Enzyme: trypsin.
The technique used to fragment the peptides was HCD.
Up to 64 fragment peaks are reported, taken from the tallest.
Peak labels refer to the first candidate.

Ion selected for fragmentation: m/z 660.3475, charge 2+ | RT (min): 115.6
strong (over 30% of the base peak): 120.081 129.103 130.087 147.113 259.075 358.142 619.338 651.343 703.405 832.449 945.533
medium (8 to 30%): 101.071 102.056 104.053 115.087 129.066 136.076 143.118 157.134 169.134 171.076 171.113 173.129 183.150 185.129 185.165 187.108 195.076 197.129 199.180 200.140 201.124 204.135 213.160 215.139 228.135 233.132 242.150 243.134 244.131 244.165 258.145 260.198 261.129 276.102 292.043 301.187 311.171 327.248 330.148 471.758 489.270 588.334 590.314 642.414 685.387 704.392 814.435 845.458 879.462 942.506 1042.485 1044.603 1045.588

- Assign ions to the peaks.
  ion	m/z
y1 +K	147.113
y2 +L	260.198
y5 +SEN	590.314
y6 +L	703.405
y7 +E	832.449
y8 +L	945.533
y9 +V	1044.603
b2 +QM(+15.99)	276.102
y1-H2O	129.103
y1-NH3	130.087
y6-H2O	685.387
y7-H2O	814.435
b2-NH3	259.075
b3-CH4SO	311.171
b3-NH3	358.142
b9-H2O	1042.485
a1	101.071
p-H2O 2+	651.343
int. LS-CO	173.129
int. VL-CO	185.165
int. NL-CO	200.140
int. LS	201.124
int. VL	213.160
int. LE-CO	215.139
int. NL	228.135
int. LE	243.134
Imm-E	102.056
Imm-M	104.053

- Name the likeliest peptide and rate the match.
  QM(+15.99)VLELSENLK - 99%